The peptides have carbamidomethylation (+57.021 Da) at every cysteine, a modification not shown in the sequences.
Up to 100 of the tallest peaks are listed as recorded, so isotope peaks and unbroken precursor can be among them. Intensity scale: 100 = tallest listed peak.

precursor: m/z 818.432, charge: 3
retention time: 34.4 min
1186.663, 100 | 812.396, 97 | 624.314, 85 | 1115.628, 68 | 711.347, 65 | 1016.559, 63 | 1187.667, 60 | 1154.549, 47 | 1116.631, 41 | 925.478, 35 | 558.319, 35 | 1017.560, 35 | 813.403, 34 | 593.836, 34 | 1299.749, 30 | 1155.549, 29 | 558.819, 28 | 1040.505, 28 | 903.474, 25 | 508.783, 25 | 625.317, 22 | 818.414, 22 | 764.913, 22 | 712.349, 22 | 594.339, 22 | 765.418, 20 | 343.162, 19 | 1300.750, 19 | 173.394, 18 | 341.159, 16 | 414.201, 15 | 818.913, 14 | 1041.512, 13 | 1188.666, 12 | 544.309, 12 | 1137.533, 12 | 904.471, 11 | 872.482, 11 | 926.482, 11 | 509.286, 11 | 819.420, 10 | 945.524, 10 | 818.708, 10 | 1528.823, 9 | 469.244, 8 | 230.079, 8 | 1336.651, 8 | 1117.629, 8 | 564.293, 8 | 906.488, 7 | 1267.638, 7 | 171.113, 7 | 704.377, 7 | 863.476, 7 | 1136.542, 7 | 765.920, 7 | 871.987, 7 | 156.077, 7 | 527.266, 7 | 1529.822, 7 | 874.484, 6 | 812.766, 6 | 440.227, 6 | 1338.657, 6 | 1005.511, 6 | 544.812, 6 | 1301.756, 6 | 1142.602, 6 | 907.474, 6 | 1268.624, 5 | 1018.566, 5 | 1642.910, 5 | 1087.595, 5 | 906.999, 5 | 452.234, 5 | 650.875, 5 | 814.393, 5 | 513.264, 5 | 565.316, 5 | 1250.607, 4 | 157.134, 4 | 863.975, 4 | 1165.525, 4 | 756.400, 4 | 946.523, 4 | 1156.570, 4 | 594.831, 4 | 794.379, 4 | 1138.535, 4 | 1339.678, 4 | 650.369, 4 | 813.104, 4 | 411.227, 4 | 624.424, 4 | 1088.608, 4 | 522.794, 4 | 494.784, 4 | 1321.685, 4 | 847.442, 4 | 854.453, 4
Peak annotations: 156.077 is y1, 171.113 is b2, 230.079 is internal ND, 341.159 is y3, 343.162 is internal IND, 414.201 is internal AIND, 440.227 is y4, 469.244 is internal PSVNA, 508.783 is b11++, 509.286 is b11++ isotope, 527.266 is y5, 558.319 is b12++, 558.819 is b12++ isotope, 564.293 is b7, 593.836 is b13++, 594.339 is b13++ isotope, 624.314 is y6, 625.317 is y6 isotope, 711.347 is y7, 712.349 is y7 isotope, 756.400 is b16-NH3++, 764.913 is b16++, 765.418 is b16++ isotope, 765.920 is b16++ 2nd isotope, 794.379 is y8-H2O, 812.396 is y8, 812.766 is prec-NH3+++, 813.104 is prec-NH3+++ isotope, 813.403 is y8 isotope, 863.476 is b18-NH3++, 863.975 is b18-NH3++ isotope, 871.987 is b18++, 872.482 is b18++ isotope, 903.474 is b10, 904.471 is b10 isotope, 906.488 is b19-H2O++, 907.474 is y9-H2O, 925.478 is y9, 926.482 is y9 isotope, 1016.559 is b11, 1017.560 is b11 isotope, 1018.566 is b11 2nd isotope, 1040.505 is y10, 1041.512 is y10 isotope, 1115.628 is b12, 1116.631 is b12 isotope, 1117.629 is b12 2nd isotope, 1136.542 is y11-H2O, 1137.533 is y11-NH3, 1138.535 is y11-NH3 isotope, 1154.549 is y11, 1155.549 is y11 isotope, 1186.663 is b13, 1187.667 is b13 isotope, 1188.666 is b13 2nd isotope, 1250.607 is y12-NH3, 1267.638 is y12, 1299.749 is b14, 1300.750 is b14 isotope, 1301.756 is b14 2nd isotope, 1528.823 is b16, 1529.822 is b16 isotope
Top hit: AVAAGGHPIEIVAINDLTSPSVNAH [high, 99%]
Modifications: none; Molecular formula: C107H173N31O35; Monoisotopic mass: 2452.2710 Da; Matched intensity: 85%; Taxon: Ferrimicrobium acidiphilum; Precursor neutral mass: 2452.274 Da

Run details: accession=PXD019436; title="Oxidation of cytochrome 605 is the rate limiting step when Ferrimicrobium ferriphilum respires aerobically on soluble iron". This sample is of Ferrimicrobium acidiphilum DSM 19497 origin. Sample conditions: run type: fraction series; strain: DSM 19497; material: cells; fraction: basic reverse phase fraction 11. Protein cleavage by trypsin. The mass spectrometer used was Orbitrap Fusion, with HCD as the fragmentation method.